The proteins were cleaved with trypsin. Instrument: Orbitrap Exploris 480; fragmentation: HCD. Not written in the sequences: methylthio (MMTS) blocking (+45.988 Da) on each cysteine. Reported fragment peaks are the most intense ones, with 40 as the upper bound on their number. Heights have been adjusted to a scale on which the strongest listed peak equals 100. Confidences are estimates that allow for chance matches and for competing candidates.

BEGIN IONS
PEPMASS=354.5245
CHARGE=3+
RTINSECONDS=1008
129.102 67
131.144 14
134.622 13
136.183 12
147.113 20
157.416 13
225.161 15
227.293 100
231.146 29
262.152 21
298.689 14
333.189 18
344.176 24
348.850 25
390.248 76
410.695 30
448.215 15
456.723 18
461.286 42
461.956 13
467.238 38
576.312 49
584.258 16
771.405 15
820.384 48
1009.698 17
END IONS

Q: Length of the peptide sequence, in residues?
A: It contains 9 residues.

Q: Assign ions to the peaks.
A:
  147.113 y1
  390.248 y3
  461.286 y4
  231.146 y4++
  576.312 y5
  820.384 y7
  410.695 y7++
  467.238 y8++
  129.102 y1-H2O
  344.176 y6-H2O++
  225.161 b2-NH3
  584.258 b5-NH3
  348.850 precursor-NH3+++

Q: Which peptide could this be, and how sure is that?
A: {"KLDEDASRK": 0.99}

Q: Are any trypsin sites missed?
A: The enzyme failed to cut after K1 and R8, giving a count of 2.

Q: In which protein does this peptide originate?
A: Late embryogenesis abundant protein At3g53040 (At3g53040, Q9LF88), residues 352 to 360.

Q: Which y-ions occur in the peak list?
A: y1, y3, y4, y5, y7 and y8.

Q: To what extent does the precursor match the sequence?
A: Expected m/z 354.5244; deviation +0.4 ppm.